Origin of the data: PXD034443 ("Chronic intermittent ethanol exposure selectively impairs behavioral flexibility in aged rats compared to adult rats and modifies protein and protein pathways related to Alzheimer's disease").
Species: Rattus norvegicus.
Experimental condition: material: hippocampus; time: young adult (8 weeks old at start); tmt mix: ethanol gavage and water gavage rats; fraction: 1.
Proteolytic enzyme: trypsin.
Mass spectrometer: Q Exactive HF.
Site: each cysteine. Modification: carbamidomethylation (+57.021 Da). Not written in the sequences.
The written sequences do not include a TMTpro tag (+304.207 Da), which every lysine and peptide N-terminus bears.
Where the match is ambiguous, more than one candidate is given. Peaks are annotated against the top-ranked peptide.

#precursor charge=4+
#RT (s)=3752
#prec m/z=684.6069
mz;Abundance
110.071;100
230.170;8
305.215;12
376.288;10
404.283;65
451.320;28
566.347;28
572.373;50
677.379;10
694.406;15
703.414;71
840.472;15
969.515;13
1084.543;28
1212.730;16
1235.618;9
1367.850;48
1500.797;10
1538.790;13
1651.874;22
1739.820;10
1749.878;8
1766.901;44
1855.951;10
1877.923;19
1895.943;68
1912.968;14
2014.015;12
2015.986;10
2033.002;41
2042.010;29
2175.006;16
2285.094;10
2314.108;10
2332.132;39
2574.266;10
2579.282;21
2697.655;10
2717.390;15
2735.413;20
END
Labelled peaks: 451.320 [y1]; 566.347 [y2]; 694.406 [y3]; 1235.618 [y9]; 1538.790 [y11]; 1651.874 [y12]; 1766.901 [y13]; 1895.943 [y14]; 2033.002 [y15]; 2332.132 [y18]; 404.283 [b1]; 572.373 [b3]; 703.414 [b4]; 840.472 [b5]; 969.515 [b6]; 1084.543 [b7]; 1500.797 [b10]; 1855.951 [b14]; 1912.968 [b15]; 2042.010 [b16]; 2285.094 [b18]; 677.379 [y3-NH3]; 1749.878 [y13-NH3]; 1877.923 [y14-H2O]; 2015.986 [y15-NH3]; 2314.108 [y18-H2O]; 376.288 [a1]; 2014.015 [a16]; 2735.413 [precursor]; 110.071 [imm(H)]; 305.215 [intact tag]
Assignment: VPAMHEDLFRPSGNGEQDK (prob. 99%)
Calculated monoisotopic mass: 2734.3994 Da
Precursor mass error: -0.3 ppm
Bond coverage: 13 of 18
Protein match: Evolutionarily conserved signaling intermediate in Toll pathway, mitochondrial (Ecsit, Q5XIC2)
Protein positions: 67-85
Protein's organism: Rattus norvegicus
Observed mass: 2734.398 Da
Order not fixed by the main ion series: P2-A3, F9-R10, P11-N14